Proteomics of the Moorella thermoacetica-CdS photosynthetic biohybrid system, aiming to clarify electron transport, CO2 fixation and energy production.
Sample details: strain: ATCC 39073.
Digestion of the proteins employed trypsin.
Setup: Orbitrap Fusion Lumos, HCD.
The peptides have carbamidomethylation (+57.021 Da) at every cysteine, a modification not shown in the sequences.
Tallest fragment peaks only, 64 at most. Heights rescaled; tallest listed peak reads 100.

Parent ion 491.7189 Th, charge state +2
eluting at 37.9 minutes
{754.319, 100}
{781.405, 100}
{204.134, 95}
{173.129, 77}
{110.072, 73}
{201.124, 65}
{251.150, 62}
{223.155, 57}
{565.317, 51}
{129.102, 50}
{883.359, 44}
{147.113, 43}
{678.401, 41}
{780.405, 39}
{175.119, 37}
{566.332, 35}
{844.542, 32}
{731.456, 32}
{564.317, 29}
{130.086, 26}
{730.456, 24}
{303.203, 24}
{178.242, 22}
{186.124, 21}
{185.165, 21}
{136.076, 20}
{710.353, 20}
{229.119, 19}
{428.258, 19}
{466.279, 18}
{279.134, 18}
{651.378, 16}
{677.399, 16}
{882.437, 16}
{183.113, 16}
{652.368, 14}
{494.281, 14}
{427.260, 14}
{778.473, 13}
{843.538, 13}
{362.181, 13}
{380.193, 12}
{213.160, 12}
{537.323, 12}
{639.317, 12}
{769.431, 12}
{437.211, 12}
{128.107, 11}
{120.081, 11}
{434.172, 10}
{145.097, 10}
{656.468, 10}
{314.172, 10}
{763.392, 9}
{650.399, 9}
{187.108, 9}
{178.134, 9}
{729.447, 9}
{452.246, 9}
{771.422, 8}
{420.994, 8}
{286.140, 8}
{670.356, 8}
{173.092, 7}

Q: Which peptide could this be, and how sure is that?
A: VEGMEFDR (confidence 95%)

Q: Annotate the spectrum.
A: 754.319 y6; 201.124 a2; 883.359 y7; 175.119 y1; 229.119 b2; 437.211 y3; 120.081 imm. F; 286.140 b3